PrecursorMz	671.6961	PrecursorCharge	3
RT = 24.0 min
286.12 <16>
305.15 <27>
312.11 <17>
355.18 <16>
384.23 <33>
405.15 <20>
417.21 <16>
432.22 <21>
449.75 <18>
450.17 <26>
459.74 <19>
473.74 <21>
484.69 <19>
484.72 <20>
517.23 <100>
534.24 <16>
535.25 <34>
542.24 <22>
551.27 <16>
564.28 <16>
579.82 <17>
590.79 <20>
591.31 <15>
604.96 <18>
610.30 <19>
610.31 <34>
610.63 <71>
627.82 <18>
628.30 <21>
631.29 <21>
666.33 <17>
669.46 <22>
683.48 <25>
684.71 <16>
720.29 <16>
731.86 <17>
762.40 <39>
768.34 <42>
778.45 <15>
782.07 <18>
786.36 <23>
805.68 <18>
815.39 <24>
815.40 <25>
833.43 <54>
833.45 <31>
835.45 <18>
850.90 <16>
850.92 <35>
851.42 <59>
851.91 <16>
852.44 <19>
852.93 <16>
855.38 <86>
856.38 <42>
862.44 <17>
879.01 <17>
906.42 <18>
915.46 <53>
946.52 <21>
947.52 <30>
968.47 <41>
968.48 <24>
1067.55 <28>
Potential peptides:
1) LAKASGAYAIVISHNPDTGK (prob. 0.99)
Precursor error: -1.3 ppm | Intensity explained: 50% | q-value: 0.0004 | Residues the ladder does not order: L1-A2, S5-Y8, P16-D17, T18-K20
Ion assignments:
- 305.15: y3
- 517.23: y5
- 631.29: y6
- 768.34: y7
- 855.38: y8
- 968.47: y9
- 484.72: y9^2
- 1067.55: y10
- 534.24: y10^2
- 590.79: y11^2
- 851.42: y17^2
- 915.46: y18^2
- 610.63: y18^3
- 384.23: b4
- 762.40: b8
- 833.43: b9
- 417.21: b9^2
- 946.52: b10
- 473.74: b10^2
- 579.82: b12^2
- 815.39: y16^2 or b9-18
- 856.38: y8+i

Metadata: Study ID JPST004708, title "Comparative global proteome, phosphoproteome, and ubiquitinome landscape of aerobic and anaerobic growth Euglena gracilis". Origin (species): Euglena gracilis. Recorded for this sample: strain: NIES-48; material: cells; treatment: aerobic; medium: nitrogen-free modified Cramer-Myers medium pH 3.5; extract: K-epsilon-GG ubiquitin remnant peptide enrichment; method: timsTOF HT, 60 min gradient, DDA. Protein cleavage by trypsin. MS2 resolution: low (0.5 m/z tolerance).